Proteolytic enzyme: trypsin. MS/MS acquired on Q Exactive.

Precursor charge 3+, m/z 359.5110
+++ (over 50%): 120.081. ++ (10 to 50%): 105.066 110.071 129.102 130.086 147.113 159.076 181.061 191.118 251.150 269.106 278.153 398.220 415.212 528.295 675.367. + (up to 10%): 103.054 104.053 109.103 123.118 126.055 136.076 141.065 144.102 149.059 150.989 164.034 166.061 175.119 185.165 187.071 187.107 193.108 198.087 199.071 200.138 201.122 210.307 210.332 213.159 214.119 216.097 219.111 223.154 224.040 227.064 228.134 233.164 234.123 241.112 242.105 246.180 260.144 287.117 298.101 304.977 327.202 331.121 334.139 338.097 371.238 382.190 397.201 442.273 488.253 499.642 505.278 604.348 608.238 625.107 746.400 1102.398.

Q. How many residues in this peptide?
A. Residue count: 9.

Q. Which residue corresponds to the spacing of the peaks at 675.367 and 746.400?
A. Gap: 71.033 | Match: alanine (A) | Residue mass: 71.037

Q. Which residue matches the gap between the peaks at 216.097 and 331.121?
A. The match is aspartate (D): gap 115.024, residue mass 115.027.

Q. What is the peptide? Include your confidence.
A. SQDAFLHMK
Probability correct: 99%

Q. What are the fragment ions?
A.
mz,ion
147.113,y1 +K
278.153,y2 +M
415.212,y3 +H
528.295,y4 +L
675.367,y5 +F
746.400,y6 +A
216.097,b2 +SQ
331.121,b3 +D
129.102,y1-H2O
130.086,y1-NH3
260.144,y2-H2O
397.201,y3-H2O
198.087,b2-H2O
199.071,b2-NH3
159.076,internal-DA-CO
187.071,internal-DA
191.118,internal-AF-CO
219.111,internal-AF
223.154,internal-LH-CO
241.112,internal-HM-CO
251.150,internal-LH
269.106,internal-HM
334.139,internal-DAF
382.190,internal-LHM
398.220,internal-FLH
104.053,imm M
110.071,imm H
120.081,imm F

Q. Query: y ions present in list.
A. y1, y2, y3, y4, y5 and y6.

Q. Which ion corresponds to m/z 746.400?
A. Peak at m/z 746.400, assigned y6: the last 6 residues (AFLHMK), charge 1+.